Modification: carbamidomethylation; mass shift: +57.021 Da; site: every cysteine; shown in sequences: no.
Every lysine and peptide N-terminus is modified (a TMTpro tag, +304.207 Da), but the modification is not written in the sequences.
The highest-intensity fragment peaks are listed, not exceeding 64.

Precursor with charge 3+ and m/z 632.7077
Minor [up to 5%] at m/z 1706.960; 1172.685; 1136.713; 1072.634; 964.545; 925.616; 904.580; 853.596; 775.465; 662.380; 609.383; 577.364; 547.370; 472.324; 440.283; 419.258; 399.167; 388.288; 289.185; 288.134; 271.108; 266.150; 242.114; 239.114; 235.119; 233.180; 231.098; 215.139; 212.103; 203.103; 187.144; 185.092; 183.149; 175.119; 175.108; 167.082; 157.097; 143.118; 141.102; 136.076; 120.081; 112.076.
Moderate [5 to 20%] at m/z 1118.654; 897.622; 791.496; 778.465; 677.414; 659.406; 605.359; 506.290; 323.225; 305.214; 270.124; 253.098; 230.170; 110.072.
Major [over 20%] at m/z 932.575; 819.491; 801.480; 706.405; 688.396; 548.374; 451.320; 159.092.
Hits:
- NSVTLIWTEPK	0.99
Chemical formula: C75[13C]14H144N16[15N]4O24; Monoisotopic mass: 1895.1013 Da; Precursor mass error: -0.0 ppm; Share of listed intensity explained: 78%; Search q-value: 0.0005
Fragment annotation: {"159.092": "imm(W)", "187.144": "internal TL-28", "203.103": "internal TE-28", "215.139": "internal TL", "231.098": "internal TE", "270.124": "internal WT-18", "288.134": "internal WT", "305.214": "intact tag", "419.258": "b1", "451.320": "y1", "506.290": "b2", "548.374": "y2", "577.364": "a3", "605.359": "b3", "659.406": "y3-18", "677.414": "y3", "688.396": "b4-18", "706.405": "b4", "778.465": "y4", "791.496": "a5", "801.480": "b5-18", "819.491": "b5", "904.580": "a6", "932.575": "b6", "964.545": "y5", "1118.654": "b7"}

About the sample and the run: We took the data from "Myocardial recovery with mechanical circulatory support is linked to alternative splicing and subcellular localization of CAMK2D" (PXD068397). Sample source (organism): Homo sapiens. The protease used was trypsin. Measured on Q Exactive HF-X. Where isotope peaks gave a fragment's charge, it was converted to its singly charged m/z.